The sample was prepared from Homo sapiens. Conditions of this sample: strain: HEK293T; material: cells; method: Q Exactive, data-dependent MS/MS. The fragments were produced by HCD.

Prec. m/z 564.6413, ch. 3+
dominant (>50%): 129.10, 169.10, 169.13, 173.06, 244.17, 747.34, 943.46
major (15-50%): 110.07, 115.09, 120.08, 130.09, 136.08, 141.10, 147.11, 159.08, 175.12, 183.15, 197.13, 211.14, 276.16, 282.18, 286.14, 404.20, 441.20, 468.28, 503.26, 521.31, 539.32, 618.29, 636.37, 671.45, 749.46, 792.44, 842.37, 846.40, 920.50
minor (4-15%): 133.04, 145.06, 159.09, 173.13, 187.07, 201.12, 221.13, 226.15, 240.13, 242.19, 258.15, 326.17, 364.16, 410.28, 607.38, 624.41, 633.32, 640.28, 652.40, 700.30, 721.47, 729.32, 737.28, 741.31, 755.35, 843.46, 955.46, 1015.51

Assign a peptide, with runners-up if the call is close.
PAIKEPLPVEDVC[+57.0215]PK
Match confidence: 0.99

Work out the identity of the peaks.
y1-H2O at 129.10, y1-NH3 at 130.09, imm(C(cam)) at 133.04, a2 at 141.10, y1 at 147.11, b2 at 169.10, int(PL-CO) at 183.15, b4-NH3 2+ at 197.13, int(PL) at 211.14, y2-H2O at 226.15, int(KE-H2O) at 240.13, int(IK) at 242.19, y2 at 244.17, int(KE) at 258.15, b3 at 282.18, int(PVE) at 326.17, y3 at 404.20, b4 at 410.28, int(PVED) at 441.20, int(IKEP) at 468.28, y4 at 503.26, b5-H2O at 521.31, b5 at 539.32, y5 at 618.29, b6 at 636.37, int(PVEDVC[+57.0215]) at 700.30, a7 at 721.47, y6-H2O at 729.32, y6 at 747.34, b7 at 749.46, y7 at 846.40, y8 at 943.46

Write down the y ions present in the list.
y1, y2, y3, y4, y5, y6, y7 and y8.

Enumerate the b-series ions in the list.
b2, b3, b4, b5, b6 and b7.